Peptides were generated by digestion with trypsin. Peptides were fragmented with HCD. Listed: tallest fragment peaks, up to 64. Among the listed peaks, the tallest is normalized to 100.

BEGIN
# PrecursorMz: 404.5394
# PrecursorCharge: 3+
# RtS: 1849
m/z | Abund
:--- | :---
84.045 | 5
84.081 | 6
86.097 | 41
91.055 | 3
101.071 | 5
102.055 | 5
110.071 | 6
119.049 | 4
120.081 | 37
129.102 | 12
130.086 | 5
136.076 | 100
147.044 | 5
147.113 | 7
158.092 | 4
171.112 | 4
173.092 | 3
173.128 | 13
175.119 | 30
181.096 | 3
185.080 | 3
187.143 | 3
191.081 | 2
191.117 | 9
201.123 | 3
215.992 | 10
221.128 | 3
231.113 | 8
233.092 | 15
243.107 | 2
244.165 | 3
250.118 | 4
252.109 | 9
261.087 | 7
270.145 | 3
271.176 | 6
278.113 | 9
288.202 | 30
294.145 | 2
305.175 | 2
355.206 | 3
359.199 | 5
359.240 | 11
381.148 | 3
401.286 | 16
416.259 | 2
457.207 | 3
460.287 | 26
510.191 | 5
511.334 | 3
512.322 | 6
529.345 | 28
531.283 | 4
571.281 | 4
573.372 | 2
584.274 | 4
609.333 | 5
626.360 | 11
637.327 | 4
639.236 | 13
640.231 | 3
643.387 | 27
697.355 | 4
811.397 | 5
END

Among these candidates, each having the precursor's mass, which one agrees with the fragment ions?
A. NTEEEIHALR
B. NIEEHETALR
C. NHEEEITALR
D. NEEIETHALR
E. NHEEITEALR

Selected: C, NHEEEITALR. Matched b and y ions per candidate: 3 for A, 4 for B, 10 for C, 3 for D and 7 for E.

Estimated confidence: 0.99
Assignments:
imm(L/I) 86.097
y1 175.119
y2 288.202
y4 460.287
b5 639.236
y3 359.240
b2 252.109
imm(H) 110.071
y2-NH3 271.176
imm(E-H2O) 84.045
imm(E) 102.055
b4 510.191
y1-NH3 158.092
b3 381.148
y5 573.372
b3(2+) 191.081